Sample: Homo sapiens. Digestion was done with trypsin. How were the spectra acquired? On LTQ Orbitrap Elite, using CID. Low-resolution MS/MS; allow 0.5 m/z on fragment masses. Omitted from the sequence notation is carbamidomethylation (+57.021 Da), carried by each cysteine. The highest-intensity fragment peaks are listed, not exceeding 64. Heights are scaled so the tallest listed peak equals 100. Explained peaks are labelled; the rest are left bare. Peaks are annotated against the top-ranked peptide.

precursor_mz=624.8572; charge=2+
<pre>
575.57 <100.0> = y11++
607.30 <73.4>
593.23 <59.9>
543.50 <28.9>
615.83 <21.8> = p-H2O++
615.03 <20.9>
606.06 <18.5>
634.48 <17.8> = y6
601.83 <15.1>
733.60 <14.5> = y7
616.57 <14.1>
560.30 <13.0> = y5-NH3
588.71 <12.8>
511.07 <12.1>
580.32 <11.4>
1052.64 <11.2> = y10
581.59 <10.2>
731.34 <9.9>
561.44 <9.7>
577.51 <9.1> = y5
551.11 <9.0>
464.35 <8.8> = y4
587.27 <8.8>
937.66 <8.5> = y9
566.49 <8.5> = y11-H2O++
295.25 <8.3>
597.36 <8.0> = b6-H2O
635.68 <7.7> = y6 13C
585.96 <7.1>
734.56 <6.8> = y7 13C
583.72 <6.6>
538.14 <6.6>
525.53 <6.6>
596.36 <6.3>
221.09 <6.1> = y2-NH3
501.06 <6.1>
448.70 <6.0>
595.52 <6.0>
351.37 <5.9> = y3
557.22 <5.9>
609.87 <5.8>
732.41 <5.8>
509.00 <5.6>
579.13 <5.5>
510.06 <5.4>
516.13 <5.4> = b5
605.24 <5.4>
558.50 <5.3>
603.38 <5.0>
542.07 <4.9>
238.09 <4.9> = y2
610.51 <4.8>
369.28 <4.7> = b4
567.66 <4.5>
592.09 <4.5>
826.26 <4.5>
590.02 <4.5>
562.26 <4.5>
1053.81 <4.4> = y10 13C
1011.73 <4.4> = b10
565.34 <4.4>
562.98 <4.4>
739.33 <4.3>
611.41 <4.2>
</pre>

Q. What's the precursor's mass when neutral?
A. Neutral mass = 2 × (m/z − 1.00728) = 1247.700 Da.

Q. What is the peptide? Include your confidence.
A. VPDGM(+15.99)VGLIIGR(+6.02)
How sure: 99%

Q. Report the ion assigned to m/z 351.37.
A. Peak at m/z 351.37, assigned y3: the last 3 residues (IGR), charge 1+.

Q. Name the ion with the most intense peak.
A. m/z 575.57 is identified as y11++, representing the last 11 residues (PDGMVGLIIGR), charge 2+.

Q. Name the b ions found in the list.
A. b4, b5 and b10.

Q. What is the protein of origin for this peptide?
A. Far upstream element-binding protein 2 (KHSRP, Q92945), residues 151 to 162.